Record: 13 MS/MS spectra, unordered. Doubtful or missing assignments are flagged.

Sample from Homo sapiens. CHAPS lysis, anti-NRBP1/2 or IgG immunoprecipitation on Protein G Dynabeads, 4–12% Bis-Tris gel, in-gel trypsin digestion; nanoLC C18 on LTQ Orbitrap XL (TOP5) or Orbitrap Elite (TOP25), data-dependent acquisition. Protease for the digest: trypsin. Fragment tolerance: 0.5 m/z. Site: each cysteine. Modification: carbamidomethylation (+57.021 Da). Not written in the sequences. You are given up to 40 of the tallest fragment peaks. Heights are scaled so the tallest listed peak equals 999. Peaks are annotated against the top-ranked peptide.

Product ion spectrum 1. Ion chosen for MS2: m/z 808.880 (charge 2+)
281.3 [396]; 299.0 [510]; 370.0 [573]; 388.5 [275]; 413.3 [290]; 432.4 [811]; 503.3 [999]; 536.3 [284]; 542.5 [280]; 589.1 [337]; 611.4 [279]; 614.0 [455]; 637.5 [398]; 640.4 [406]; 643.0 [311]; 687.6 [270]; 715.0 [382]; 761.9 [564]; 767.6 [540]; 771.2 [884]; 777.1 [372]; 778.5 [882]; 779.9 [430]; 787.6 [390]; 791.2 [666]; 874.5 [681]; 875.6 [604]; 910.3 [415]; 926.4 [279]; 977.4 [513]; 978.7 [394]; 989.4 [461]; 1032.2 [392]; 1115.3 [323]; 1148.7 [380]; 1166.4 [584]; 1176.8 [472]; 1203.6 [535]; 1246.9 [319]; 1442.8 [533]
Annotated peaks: 388.5 [y3 +NVR], 503.3 [y4 +D], 640.4 [y5 +H], 874.5 [y7 +PH], 1176.8 [y10 +TSN], 589.1 [y10^2+], 767.6 [y15^2+], 370.0 [b5], 542.5 [b7 +AT], 977.4 [b11], 1442.8 [b15], 611.4 [b8-H2O], 413.3 [a6]
Call: [Delta:H(2)C(2)]-GGSAAATSNPHHDNVR
ID confidence: probable, 90%
Backbone bonds with an ion: 9 of 15
Precursor neutral mass: 1615.745 Da
Order taken from the database: G2-A5, S8-N9, P10-H11, N14-V15

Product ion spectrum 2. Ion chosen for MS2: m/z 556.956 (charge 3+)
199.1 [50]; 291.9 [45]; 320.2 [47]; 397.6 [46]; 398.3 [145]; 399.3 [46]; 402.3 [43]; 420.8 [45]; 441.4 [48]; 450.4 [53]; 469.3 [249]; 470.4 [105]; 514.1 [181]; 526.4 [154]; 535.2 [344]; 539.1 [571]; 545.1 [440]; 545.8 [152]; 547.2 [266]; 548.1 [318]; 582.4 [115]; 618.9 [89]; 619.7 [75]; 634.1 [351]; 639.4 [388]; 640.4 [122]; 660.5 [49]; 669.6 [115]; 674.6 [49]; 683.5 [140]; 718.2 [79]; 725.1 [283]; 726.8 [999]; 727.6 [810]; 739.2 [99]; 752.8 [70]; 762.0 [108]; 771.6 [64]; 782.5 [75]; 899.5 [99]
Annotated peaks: 398.3 [y4], 469.3 [y5 +A], 582.4 [y6 +L], 291.9 [y6^2+], 639.4 [y7 +G], 320.2 [y7^2+], 618.9 [y13^2+], 683.5 [y14^2+ +E], 726.8 [y15^2+ +S], 514.1 [y16^3+ +S], 674.6 [y14-H2O^2+], 718.2 [y15-H2O^2+], 199.1 [b2-H2O], 899.5 [b9-H2O], 535.2 [b11-H2O^2+], 399.3 [y4 M+1], 470.4 [y5 M+1], 640.4 [y7 M+1]
Call: [Acetyl]-SSSEAKPTSLGLAGGHK
ID confidence: likely, 80%
Lower-ranked matches: something unlisted [unlikely, 20%]
Precursor neutral mass: 1667.846 Da

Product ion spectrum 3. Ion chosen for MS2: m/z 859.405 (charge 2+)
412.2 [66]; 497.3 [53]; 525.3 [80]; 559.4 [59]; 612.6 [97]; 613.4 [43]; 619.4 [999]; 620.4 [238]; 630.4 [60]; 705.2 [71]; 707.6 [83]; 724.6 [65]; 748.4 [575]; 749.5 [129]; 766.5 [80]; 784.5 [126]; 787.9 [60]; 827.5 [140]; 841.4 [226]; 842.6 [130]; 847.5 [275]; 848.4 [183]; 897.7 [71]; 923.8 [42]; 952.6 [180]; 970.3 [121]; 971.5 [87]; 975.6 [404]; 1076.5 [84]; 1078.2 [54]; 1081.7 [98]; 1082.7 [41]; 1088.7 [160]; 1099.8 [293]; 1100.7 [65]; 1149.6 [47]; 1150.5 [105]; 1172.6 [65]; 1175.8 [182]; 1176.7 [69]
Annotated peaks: 619.4 [y4], 748.4 [y5 +E], 847.5 [y6 +V], 975.6 [y7 +Q], 1088.7 [y8 +L], 1175.8 [y9 +S], 766.5 [y13^2+], 630.4 [b7], 1099.8 [b11], 412.2 [b5-H2O], 525.3 [b6-H2O], 952.6 [b10-H2O], 1081.7 [b11-H2O], 620.4 [y4 M+1], 749.5 [y5 M+1], 848.4 [y6 M+1], 1100.7 [b11 M+1], 1176.7 [y9 M+1]
Call: EGEGGLSLQVEPEW[Dioxidation]R
ID confidence: probable, 85%
Lower-ranked matches: something unlisted [unlikely, 15%]
Backbone bonds with an ion: 7 of 14
Precursor neutral mass: 1716.795 Da
Order taken from the database: E1-G2, E3-L6, P12-R15

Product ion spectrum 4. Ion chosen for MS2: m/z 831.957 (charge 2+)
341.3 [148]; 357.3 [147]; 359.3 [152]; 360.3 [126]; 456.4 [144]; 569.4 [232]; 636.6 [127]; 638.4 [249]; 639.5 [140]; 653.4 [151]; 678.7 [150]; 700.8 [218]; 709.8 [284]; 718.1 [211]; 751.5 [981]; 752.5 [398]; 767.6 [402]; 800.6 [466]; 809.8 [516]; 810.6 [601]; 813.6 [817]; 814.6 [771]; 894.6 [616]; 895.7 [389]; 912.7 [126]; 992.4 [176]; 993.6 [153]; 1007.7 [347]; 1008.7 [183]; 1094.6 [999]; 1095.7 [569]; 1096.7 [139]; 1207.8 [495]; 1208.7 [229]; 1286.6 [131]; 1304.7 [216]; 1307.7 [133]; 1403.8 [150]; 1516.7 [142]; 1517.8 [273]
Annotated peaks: 751.5 [y6], 894.6 [y7 +E[Methyl]], 1007.7 [y8 +L], 1094.6 [y9 +S], 1207.8 [y10 +L], 718.1 [y12^2+ +QV], 357.3 [b3 +VEQ], 456.4 [b4 +V], 569.4 [b5 +L], 912.7 [b8 +SLE[Methyl]], 1403.8 [b12], 638.4 [b6-H2O], 752.5 [y6 M+1], 895.7 [y7 M+1], 1008.7 [y8 M+1], 1095.7 [y9 M+1], 1208.7 [y10 M+1]
Call: VEQVLSLE[Methyl]PQHELK
ID confidence: probable, 90%
Backbone bonds with an ion: 8 of 13
Precursor neutral mass: 1661.899 Da
Order taken from the database: V1-E2, P9-E12, L13-K14

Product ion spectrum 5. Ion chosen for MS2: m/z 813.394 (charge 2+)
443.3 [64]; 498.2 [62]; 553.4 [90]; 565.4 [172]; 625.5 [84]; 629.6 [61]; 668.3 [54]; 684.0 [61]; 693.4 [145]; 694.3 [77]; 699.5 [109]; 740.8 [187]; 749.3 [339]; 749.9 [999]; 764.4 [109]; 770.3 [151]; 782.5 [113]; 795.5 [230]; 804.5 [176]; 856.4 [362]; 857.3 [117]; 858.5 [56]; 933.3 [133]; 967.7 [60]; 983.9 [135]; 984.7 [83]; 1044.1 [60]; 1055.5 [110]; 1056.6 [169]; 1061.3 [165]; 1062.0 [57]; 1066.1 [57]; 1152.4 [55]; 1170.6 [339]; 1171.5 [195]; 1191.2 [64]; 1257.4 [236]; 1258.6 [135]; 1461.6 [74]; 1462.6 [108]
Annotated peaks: 565.4 [y5], 693.4 [y6 +Q], 856.4 [y7 +Y], 984.7 [y8 +Q], 1055.5 [y9 +A], 1170.6 [y10 +D], 1257.4 [y11 +S], 629.6 [y11^2+], 749.3 [y13^2+ +PE[Methyl]], 770.3 [b8], 933.3 [b9 +Y], 1061.3 [b10 +Q], 1152.4 [y10-H2O], 1461.6 [b14-H2O], 1462.6 [b14-NH3], 804.5 [precursor-H2O^2+], 694.3 [y6 M+1], 857.3 [y7 M+1], 1171.5 [y10 M+1]
Call: AGPE[Methyl]SDAQYQFTGIK
ID confidence: probable, 85%
Lower-ranked matches: something unlisted [unlikely, 15%]
Backbone bonds with an ion: 8 of 14
Precursor neutral mass: 1624.773 Da
Order taken from the database: A1-G2, P3-E4, F11-K15

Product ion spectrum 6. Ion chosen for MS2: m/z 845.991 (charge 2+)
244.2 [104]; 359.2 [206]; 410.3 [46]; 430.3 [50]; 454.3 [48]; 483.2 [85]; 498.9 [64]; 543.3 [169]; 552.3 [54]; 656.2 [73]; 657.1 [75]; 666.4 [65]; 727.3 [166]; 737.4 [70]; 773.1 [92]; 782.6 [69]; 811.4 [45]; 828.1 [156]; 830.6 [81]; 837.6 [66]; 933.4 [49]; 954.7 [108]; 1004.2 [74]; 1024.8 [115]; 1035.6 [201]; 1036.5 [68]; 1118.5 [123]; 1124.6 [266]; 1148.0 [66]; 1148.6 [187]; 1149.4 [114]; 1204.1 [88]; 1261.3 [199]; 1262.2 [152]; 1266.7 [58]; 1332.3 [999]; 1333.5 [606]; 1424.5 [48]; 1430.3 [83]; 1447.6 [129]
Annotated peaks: 244.2 [y2 +PK], 359.2 [y3 +D], 430.3 [y4 +A], 543.3 [y5 +I], 656.2 [y6 +I], 727.3 [y7 +A], 954.7 [y9 +VQ], 1124.6 [y11 +VA], 454.3 [b4], 666.4 [b6 +IV], 737.4 [b7 +A], 1035.6 [b10 +VQA], 1148.6 [b11 +I], 1447.6 [b14 +IAD], 1036.5 [b10 M+1], 1149.4 [b11 M+1]
Call: [Delta:H(2)C(2)]-INEAIVAVQAIIADPK
ID confidence: probable, 90%
Backbone bonds with an ion: 10 of 15
Precursor neutral mass: 1689.967 Da
Order taken from the database: I1-A4, V8-Q9, P15-K16

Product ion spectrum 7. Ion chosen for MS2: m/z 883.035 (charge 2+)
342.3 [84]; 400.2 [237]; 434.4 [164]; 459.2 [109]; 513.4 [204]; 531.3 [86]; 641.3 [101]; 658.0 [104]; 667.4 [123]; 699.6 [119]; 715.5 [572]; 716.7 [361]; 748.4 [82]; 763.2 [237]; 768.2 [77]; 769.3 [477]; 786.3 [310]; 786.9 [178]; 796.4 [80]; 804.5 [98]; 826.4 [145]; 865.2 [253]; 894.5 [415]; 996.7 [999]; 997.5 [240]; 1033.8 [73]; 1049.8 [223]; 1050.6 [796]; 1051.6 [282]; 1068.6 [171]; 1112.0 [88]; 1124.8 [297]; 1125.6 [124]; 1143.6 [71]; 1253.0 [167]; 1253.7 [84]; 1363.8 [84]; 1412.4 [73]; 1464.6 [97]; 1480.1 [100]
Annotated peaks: 531.3 [y5], 715.5 [y7 +PS], 786.3 [y8 +A], 996.7 [y10 +PL], 1124.8 [y11 +Q], 1253.0 [y12 +Q], 400.2 [b3 +[Delta:H(2)C(2)]-LFL], 513.4 [b4 +L], 641.3 [b5 +Q], 769.3 [b6 +Q], 1050.6 [b9 +PLA], 804.5 [y15-H2O^2+], 1033.8 [b9-NH3], 1051.6 [b9 M+1]
Call: [Delta:H(2)C(2)]-LFLLQQPLAPSGLTLK
ID confidence: unlikely, 35%
Lower-ranked matches: something unlisted [likely, 65%]
Precursor neutral mass: 1764.055 Da

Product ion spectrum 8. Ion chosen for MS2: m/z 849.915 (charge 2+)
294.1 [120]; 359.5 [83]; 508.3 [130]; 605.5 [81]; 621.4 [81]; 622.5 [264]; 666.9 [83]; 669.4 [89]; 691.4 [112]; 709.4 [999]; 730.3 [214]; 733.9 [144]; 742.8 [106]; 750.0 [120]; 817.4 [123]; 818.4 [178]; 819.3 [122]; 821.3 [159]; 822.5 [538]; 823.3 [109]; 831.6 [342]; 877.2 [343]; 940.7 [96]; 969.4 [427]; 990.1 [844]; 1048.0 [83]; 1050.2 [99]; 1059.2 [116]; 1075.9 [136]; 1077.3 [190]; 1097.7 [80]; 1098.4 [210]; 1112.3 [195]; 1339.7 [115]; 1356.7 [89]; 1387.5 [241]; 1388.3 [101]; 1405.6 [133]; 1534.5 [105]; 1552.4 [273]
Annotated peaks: 294.1 [y2 +FK], 508.3 [y4 +TL], 622.5 [y5 +N], 709.4 [y6 +S], 822.5 [y7 +I], 969.4 [y8 +F], 1098.4 [y9 +E], 1356.7 [y11 +EE], 742.8 [y12^2+ +Q], 730.3 [b6], 877.2 [b7 +F], 990.1 [b8 +I], 1077.3 [b9 +S], 1405.6 [b12 +NTL], 1552.4 [b13 +F], 691.4 [y6-H2O], 733.9 [y12-H2O^2+], 1387.5 [b12-H2O], 1534.5 [b13-H2O], 823.3 [y7 M+1], 1388.3 [b12-H2O M+1]
Call: AE[Methyl]QEEEFISNTLFK
ID confidence: likely, 70%
Lower-ranked matches: AEQEE[Methyl]EFISNTLFK [unlikely, 5%]; something unlisted [unlikely, 25%]
The fragments leave the site open.
Precursor neutral mass: 1697.815 Da

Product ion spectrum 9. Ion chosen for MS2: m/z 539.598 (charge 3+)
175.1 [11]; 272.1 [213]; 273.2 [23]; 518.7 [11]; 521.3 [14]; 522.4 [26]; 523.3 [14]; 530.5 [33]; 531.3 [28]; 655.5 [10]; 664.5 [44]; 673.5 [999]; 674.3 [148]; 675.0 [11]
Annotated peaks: 272.1 [y2 +PR], 673.5 [b12^2+]
Call: [Delta:H(2)C(2)]-HLQTGENHTSVDPR
ID confidence: unlikely, 35%
Lower-ranked matches: something unlisted [likely, 65%]
Precursor neutral mass: 1615.772 Da

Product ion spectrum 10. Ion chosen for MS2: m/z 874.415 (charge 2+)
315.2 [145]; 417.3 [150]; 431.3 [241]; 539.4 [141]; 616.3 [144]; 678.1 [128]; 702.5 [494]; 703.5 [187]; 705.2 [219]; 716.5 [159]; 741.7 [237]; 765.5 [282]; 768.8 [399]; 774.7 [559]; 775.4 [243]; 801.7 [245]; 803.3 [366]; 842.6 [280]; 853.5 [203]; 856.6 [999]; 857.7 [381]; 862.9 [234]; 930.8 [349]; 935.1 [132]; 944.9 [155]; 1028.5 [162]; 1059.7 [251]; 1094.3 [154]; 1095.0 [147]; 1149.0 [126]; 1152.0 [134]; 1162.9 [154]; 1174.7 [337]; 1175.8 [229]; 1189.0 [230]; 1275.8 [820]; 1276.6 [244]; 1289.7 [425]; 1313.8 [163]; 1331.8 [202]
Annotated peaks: 417.3 [y3 +LER], 702.5 [y6 +DGI], 930.8 [y8 +DI], 1059.7 [y9 +E], 1174.7 [y10 +D], 1275.8 [y11 +T], 803.3 [y14^2+ +SEI], 1331.8 [b12], 1028.5 [b9-H2O], 1313.8 [b12-H2O], 703.5 [y6 M+1], 1175.8 [y10 M+1], 1276.6 [y11 M+1]
Call: E[Methyl]SEITDEDIDGILER
ID confidence: possible, 45%
Lower-ranked matches: ESE[Methyl]ITDEDIDGILER [unlikely, 35%]; something unlisted [unlikely, 20%]
The fragments leave the site open.
Precursor neutral mass: 1746.815 Da

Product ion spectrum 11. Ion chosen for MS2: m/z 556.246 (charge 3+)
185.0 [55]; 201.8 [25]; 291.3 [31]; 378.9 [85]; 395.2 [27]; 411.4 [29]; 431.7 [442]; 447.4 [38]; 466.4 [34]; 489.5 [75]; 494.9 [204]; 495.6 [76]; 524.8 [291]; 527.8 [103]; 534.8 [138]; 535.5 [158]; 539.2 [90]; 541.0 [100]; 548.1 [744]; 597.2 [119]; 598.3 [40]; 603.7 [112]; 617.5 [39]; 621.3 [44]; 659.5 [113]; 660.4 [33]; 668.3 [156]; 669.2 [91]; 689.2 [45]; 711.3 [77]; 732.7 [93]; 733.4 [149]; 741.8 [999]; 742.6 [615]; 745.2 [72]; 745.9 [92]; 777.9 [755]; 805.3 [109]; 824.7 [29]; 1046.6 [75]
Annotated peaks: 548.1 [y4], 603.7 [y10^2+], 668.3 [y11^2+ +E], 741.8 [y12^2+ +M[Oxidation]], 494.9 [y12^3+], 185.0 [b2 +IA], 689.2 [b12^2+], 732.7 [y12-H2O^2+], 431.7 [y7^2+ or b8^2+], 659.5 [y11-H2O^2+ or y11-NH3^2+], 805.3 [y6 or b7]
Call: IAM[Oxidation]ENDDGRTEEE[Methyl]K
ID confidence: possible, 60%
Lower-ranked matches: IAM[Oxidation]ENDDGRTE[Methyl]EEK [unlikely, 10%]; IAM[Oxidation]ENDDGRTEE[Methyl]EK [unlikely, 10%]; something unlisted [unlikely, 20%]
The fragments leave the site open.
Precursor neutral mass: 1665.716 Da

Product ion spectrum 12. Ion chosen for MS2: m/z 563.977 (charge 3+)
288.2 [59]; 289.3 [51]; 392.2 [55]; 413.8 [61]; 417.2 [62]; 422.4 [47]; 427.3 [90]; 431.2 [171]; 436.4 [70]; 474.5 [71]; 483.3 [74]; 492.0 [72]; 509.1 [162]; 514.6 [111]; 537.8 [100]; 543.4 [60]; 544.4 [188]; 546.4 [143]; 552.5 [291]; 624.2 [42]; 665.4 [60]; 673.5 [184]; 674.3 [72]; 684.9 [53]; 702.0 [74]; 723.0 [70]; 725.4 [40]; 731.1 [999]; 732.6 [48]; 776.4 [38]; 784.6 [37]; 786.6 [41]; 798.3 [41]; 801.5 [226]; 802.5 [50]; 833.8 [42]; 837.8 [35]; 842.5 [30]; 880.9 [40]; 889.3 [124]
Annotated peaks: 288.2 [y2 +LR], 431.2 [y3 +E[Methyl]], 544.4 [y4 +L], 673.5 [y5 +E], 801.5 [y6 +Q], 731.1 [y12^2+], 776.4 [b7], 509.1 [b9^2+ +IQ], 702.0 [b12^2+ +ELE[Methyl]], 427.3 [b4-H2O], 802.5 [y6 M+1]
Call: TQSKPFSIQELE[Methyl]LR
ID confidence: probable, 85%
Lower-ranked matches: something unlisted [unlikely, 15%]
Backbone bonds with an ion: 7 of 13
Precursor neutral mass: 1688.909 Da
Order taken from the database: T1-Q2, S3-S7, L13-R14

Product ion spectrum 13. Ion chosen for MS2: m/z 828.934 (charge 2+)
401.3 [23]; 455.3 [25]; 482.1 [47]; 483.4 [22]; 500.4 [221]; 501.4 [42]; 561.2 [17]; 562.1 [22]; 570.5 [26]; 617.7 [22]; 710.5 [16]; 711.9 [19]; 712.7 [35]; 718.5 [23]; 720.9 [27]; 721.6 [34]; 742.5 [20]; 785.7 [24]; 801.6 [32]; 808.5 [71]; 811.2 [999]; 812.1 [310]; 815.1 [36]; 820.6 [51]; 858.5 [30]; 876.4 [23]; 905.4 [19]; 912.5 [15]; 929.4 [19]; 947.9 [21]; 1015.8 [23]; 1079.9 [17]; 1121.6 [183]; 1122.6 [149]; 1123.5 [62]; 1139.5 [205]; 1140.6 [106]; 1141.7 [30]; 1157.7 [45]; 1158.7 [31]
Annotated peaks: 1139.5 [b11-H2O], 500.4 [y4 or b5], 1140.6 [b11-H2O M+1]
Call: [Formyl]-SGLDVMPNISDVLLR
ID confidence: unlikely, 35%
Lower-ranked matches: something unlisted [likely, 65%]
Precursor neutral mass: 1655.853 Da